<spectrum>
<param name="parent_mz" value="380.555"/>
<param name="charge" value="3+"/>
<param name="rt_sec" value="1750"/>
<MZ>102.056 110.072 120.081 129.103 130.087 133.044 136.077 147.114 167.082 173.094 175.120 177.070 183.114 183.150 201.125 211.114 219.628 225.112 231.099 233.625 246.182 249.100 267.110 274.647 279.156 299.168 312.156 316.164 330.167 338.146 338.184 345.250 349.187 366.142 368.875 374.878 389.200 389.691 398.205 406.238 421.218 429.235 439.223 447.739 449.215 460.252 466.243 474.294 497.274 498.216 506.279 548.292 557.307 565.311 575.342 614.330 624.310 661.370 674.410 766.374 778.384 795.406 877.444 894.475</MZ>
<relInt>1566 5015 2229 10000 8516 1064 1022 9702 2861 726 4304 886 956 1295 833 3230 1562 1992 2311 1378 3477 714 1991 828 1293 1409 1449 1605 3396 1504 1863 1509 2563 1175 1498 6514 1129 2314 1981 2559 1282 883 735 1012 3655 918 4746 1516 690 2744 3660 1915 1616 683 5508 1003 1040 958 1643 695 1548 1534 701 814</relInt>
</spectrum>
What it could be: {"KAEHVTEVVK": 0.99}
Calculated mass: 1138.6346 Da
Species: Homo sapiens
Precursor neutral mass: 1138.643 Da
Interpreted peaks: 102.056 Imm-E, 110.072 Imm-H, 129.103 y1-H2O, 130.087 y1-NH3, 147.114 y1, 183.114 b2-NH3, 201.125 int(VT), 225.112 b4-NH3^2, 231.099 int(TE), 233.625 b4^2, 246.182 y2, 249.100 int(EH-H2O), 267.110 int(EH), 274.647 b5-NH3^2, 312.156 b3-NH3, 330.167 int(VTE), 338.146 int(AEH), 338.184 int(HVT), 345.250 y3, 374.878 p-NH3^3, 389.200 b7-H2O^2, 389.691 b7-NH3^2, 398.205 b7^2, 406.238 y7^2, 429.235 int(VTEV), 439.223 b8-NH3^2, 447.739 b8^2, 449.215 b4-NH3, 466.243 b4, 474.294 y4, 497.274 b9^2, 506.279 y9^2, 565.311 b5, 575.342 y5, 674.410 y6, 778.384 b7-NH3, 795.406 b7, 877.444 b8-NH3, 894.475 b8

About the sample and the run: In terms of species, the sample is from Homo sapiens. Experimental condition: material: cell line; clinical group: cervical cancer; strain: ME180. The protease used was trypsin. Fragmentation type: HCD.